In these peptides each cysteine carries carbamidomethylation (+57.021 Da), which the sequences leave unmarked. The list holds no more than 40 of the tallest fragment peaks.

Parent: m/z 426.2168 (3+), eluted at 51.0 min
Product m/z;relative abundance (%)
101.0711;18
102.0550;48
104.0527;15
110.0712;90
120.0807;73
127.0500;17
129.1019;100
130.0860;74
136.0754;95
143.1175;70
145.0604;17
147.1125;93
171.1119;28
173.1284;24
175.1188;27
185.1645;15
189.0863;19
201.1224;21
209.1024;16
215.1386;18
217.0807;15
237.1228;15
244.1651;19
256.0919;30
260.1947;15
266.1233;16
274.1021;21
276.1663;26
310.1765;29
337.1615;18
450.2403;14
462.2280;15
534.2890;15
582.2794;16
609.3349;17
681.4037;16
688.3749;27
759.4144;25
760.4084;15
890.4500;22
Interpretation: LGSEMAHQLYK
Confidence: 0.99
Calculated mass: 1275.6282 Da | Mass error: +0.3 ppm | Matched intensity: 76% | Source protein: ELMO1 (MEDL_18396, A0A8S3R6S7) | Taxon: Mytilus edulis | Order taken from the database: S3-E4, Q8-L9
Marked peaks: 147.1125 -> y1, 310.1765 -> y2, 276.1663 -> y4++, 688.3749 -> y5, 759.4144 -> y6, 890.4500 -> y7, 582.2794 -> y10++, 171.1119 -> b2, 129.1019 -> y1-H2O, 130.0860 -> y1-NH3, 534.2890 -> y4-NH3, 143.1175 -> a2, 127.0500 -> internal GS-H2O, 145.0604 -> internal GS, 189.0863 -> internal SE-CO, 209.1024 -> internal AH, 217.0807 -> internal SE, 256.0919 -> internal GSE-H2O, 266.1233 -> internal HQ, 274.1021 -> internal GSE, 337.1615 -> internal AHQ, 101.0711 -> Q immonium, 102.0550 -> E immonium, 104.0527 -> M immonium, 110.0712 -> H immonium, 136.0754 -> Y immonium

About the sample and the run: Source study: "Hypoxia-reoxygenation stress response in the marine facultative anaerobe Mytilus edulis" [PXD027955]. Origin (species): Mytilus edulis. Sample conditions: material: digestive gland mitochondria; extract: phosphoprotein enrichment; treatment: hypoxia-reoxygenation (10 min anoxia, 15 min reoxygenation). Proteins were digested with trypsin. The spectra were recorded on Q Exactive.